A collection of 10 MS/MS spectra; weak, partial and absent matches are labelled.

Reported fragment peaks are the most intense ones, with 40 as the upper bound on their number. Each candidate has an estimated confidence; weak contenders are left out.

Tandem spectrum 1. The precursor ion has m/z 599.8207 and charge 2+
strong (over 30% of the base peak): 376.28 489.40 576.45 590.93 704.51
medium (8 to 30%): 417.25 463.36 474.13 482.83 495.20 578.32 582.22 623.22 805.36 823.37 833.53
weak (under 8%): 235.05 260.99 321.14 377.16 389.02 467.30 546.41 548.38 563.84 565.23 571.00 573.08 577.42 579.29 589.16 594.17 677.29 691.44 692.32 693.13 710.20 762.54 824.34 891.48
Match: YAMEQSIK[TMT6plex]
Match probability: 0.99
Matched intensity: 72%
Annotated peaks: 235.05: b2 | 376.28: y1 | 377.16: y1 iso1 | 417.25: y5^2 | 467.30: a4 | 482.83: y6^2 | 489.40: y2 | 495.20: b4 | 576.45: y3 | 577.42: y3 iso1 | 590.93: parent-H2O^2 | 623.22: b5 | 704.51: y4 | 710.20: b6 | 805.36: b7-H2O | 823.37: b7 | 824.34: b7 iso1 | 833.53: y5

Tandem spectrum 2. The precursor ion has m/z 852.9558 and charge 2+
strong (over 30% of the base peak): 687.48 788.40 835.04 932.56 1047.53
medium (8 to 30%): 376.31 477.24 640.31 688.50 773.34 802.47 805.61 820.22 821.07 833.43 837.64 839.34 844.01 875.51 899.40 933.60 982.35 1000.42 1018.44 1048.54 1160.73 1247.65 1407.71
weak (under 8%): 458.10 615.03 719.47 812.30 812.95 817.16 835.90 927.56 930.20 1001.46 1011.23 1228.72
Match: TPVC[Carbamidomethyl]SIDGSTPITK[TMT6plex]
Match probability: 0.99
Matched intensity: 71%
Annotated peaks: 376.31: y1 | 458.10: b4 | 477.24: y2 | 640.31: b6-H2O | 687.48: y4 | 688.50: y4 iso1 | 773.34: b7 | 788.40: y5 | 802.47: y13^2 | 812.30: b8-H2O | 844.01: parent-H2O^2 | 875.51: y6 | 899.40: b9-H2O | 932.56: y7 | 933.60: y7 iso1 | 1000.42: b10-H2O | 1018.44: b10 | 1047.53: y8 | 1048.54: y8 iso1 | 1160.73: y9 | 1228.72: b12 | 1247.65: y10 | 1407.71: y11

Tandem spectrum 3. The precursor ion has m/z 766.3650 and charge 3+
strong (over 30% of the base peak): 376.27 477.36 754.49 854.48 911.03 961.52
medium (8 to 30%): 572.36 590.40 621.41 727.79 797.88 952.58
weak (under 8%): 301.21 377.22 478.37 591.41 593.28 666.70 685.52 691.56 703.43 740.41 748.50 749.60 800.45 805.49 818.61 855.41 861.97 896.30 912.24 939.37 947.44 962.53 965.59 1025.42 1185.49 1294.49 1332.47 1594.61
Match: [TMT6plex]-APS[Phospho]SDEEC[Carbamidomethyl]FFDLLTK[TMT6plex]
Match probability: 0.55
Alternatives: [TMT6plex]-APSS[Phospho]DEEC[Carbamidomethyl]FFDLLTK[TMT6plex] 0.40
These differ only in where the modification sits.
Annotated peaks under the best match: 301.21: b1 | 376.27: y1 | 377.22: y1 iso1 | 477.36: y2 | 478.37: y2 iso1 | 572.36: y3-H2O | 590.40: y3 | 591.41: y3 iso1 | 593.28: b8^2 | 666.70: b9^2 | 685.52: y4-H2O | 691.56: b10-H3PO4^2 | 703.43: y4 | 740.41: b10^2 | 797.88: b11^2 | 800.45: y5-H2O | 805.49: b12-H3PO4^2 | 818.61: y5 | 854.48: b12^2 | 861.97: b13-H3PO4^2 | 896.30: b6 | 911.03: b13^2 | 952.58: b14-H2O^2 | 961.52: b14^2 | 965.59: y6 | 1025.42: b7 | 1185.49: b8 | 1332.47: b9 | 1594.61: b11

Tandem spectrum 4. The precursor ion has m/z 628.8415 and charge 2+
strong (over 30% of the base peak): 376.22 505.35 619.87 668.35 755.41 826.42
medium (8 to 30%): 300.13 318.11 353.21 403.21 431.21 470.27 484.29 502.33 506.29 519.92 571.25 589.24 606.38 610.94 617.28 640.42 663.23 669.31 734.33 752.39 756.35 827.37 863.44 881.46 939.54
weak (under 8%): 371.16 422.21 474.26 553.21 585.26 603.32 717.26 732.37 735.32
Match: MSVLASYEK[TMT6plex]
Match probability: 0.99
Matched intensity: 85%
Annotated peaks: 300.13: b3-H2O | 318.11: b3 | 376.22: y1 | 403.21: a4 | 431.21: b4 | 470.27: y6^2 | 474.26: a5 | 484.29: b5-H2O | 502.33: b5 | 505.35: y2 | 506.29: y2 iso1 | 519.92: y7^2 | 571.25: b6-H2O | 589.24: b6 | 619.87: parent-H2O^2 | 668.35: y3 | 669.31: y3 iso1 | 734.33: b7-H2O | 735.32: b7-H2O iso1 | 752.39: b7 | 755.41: y4 | 756.35: y4 iso1 | 826.42: y5 | 827.37: y5 iso1 | 863.44: b8-H2O | 881.46: b8 | 939.54: y6

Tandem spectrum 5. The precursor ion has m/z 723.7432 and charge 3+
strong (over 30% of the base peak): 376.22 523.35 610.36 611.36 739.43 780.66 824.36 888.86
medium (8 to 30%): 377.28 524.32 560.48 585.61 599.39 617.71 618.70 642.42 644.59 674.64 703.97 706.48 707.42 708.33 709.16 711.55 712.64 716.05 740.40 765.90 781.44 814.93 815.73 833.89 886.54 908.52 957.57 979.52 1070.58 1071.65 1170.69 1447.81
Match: VLDPNTVFALVNYISFK[TMT6plex]
Match probability: 0.99
Matched intensity: 71%
Annotated peaks: 376.22: y1 | 377.28: y1 iso1 | 523.35: y2 | 524.32: y2 iso1 | 585.61: b11^2 | 610.36: y3 | 611.36: y3 iso1 | 642.42: y9^2 or b12^2 | 706.48: y4-NH3 | 707.42: y4-NH3 iso1 | 716.05: y10^2 | 739.43: b7 | 740.40: b7 iso1 | 765.90: y11^2 | 780.66: b14^2 | 814.93: b15-H2O^2 | 824.36: b15^2 | 886.54: y5 | 957.57: b9 | 979.52: y15^2 | 1070.58: b10

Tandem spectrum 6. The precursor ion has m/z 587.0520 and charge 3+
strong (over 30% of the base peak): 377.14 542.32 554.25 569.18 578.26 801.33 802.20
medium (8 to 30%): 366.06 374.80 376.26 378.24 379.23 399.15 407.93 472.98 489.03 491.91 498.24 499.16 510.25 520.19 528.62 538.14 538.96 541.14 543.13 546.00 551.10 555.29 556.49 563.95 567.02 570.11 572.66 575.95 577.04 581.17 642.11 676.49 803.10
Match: VK[TMT6plex]K[TMT6plex]PATAAGTK[TMT6plex]
Match probability: 0.95
Matched intensity: 25%
Annotated peaks: 376.26: y1 | 407.93: b3^2 | 491.91: b5^2 | 542.32: b6^2 | 554.25: y10^3 | 578.26: b7^2 | 581.17: parent-H2O^3 | 642.11: b9^2 | 676.49: y5

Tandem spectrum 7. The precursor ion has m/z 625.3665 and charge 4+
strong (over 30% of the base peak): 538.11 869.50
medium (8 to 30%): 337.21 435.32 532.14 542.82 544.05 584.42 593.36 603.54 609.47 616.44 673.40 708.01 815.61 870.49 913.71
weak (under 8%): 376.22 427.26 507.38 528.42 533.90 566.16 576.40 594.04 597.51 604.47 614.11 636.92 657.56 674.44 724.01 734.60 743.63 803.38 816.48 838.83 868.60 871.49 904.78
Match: K[TMT6plex]EGSDGPLATSK[TMT6plex]PVPAEK[TMT6plex]
Match probability: 0.80
Alternatives: [TMT6plex]-KEGSDGPLATSK[TMT6plex]PVPAEK[TMT6plex] 0.20
These differ only in where the modification sits.
Annotated peaks under the best match: 337.21: y4^2 | 376.22: y1 | 435.32: y6^2 | 507.38: b8^2 | 538.11: b12-H2O^3 | 542.82: b9^2 | 544.05: b12^3 or b3 | 576.40: y3 | 584.42: b10-H2O^2 | 593.36: b10^2 | 609.47: b14^3 | 636.92: b11^2 | 657.56: y8^2 | 673.40: y4 | 674.44: y4 iso1 | 708.01: y9^2 | 743.63: y10^2 | 803.38: b6 | 815.61: b12^2 | 869.50: y6 | 870.49: y6 iso1 | 913.71: b14^2

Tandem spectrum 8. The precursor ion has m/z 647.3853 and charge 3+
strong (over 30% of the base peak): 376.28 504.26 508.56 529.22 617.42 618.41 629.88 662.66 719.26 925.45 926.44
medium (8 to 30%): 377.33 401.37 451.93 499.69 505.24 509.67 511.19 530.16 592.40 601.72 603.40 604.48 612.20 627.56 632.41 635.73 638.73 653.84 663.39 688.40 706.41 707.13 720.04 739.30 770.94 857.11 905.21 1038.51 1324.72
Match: VETAQPLWITLALQK[TMT6plex]
Match probability: 0.99
Matched intensity: 74%
Annotated peaks: 376.28: y1 | 377.33: y1 iso1 | 401.37: y5^2 or b4 | 451.93: y6^2 | 504.26: y2 | 505.24: y2 iso1 | 508.56: y7^2 | 511.19: b5-H2O | 529.22: b5 | 530.16: b5 iso1 | 592.40: y8-H2O^2 | 601.72: y8^2 | 617.42: y3 | 662.66: b12^2 | 688.40: y4 | 706.41: y10^2 | 719.26: b13^2 | 739.30: b7 | 770.94: y11^2 | 925.45: b8 | 926.44: b8 iso1 | 1038.51: b9

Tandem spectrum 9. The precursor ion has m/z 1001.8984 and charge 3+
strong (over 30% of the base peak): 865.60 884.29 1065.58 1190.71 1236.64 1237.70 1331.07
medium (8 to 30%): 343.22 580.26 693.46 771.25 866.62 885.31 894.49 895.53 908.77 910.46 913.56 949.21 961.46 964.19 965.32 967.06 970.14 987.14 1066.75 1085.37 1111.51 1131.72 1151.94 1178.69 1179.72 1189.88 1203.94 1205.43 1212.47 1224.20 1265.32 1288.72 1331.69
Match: [TMT6plex]-IPQPNQTLDPEPQHLSLTALFGK[TMT6plex] selected as M+1
Match probability: 0.65
Alternatives: [TMT6plex]-IPQPN[Deamidated]QTLDPEPQHLSLTALFGK[TMT6plex] 0.15
The 1 Da shift has two readings: isotope or deamidation.
Annotated peaks under the best match: 343.22: b1 | 580.26: y3 | 693.46: y4 | 771.25: y12^2 or b12-H2O^2 | 865.60: y6 | 866.62: y6 iso1 | 884.29: y14^2 | 961.46: y7-NH3 or b15-NH3^2 | 1065.58: y8 | 1066.75: y8 iso1 | 1111.51: b18-NH3^2 or b18-H2O^2 | 1178.69: y9 | 1179.72: y9 iso1 | 1212.47: b20^2 | 1236.64: b9 | 1237.70: b9 iso1 | 1331.07: y22^2

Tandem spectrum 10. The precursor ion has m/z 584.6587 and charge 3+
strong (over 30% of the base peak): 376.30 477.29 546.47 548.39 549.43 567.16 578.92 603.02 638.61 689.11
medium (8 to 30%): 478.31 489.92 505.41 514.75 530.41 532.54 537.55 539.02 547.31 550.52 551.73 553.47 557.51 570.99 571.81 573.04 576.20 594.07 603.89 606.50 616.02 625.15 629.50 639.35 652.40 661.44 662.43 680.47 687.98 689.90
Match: M[Oxidation]ADK[TMT6plex]DGDLIATK[TMT6plex]
Match probability: 0.65
Annotated peaks: 376.30: y1 | 477.29: y2 | 489.92: b7^2 | 546.47: b8^2 | 548.39: y3 | 549.43: y3 iso1 | 578.92: parent-H2O^3 | 603.02: b9^2 | 638.61: b10^2 | 661.44: y4 | 689.11: b11^2

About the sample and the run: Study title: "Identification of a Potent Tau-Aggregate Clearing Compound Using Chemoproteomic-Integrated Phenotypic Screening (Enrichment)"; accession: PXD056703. Taxon: Homo sapiens. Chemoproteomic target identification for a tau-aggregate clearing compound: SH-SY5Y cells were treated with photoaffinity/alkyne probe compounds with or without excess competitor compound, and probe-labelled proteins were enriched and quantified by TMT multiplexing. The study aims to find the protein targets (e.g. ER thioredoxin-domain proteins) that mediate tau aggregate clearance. The sample: strain: SH-SY5Y; material: cell lysate; extract: streptavidin enrichment of probe-labelled proteins. The proteins were cleaved with trypsin. The instrument was Orbitrap Fusion Lumos, and the fragmentation method was CID. Fragment tolerance: 0.5 m/z.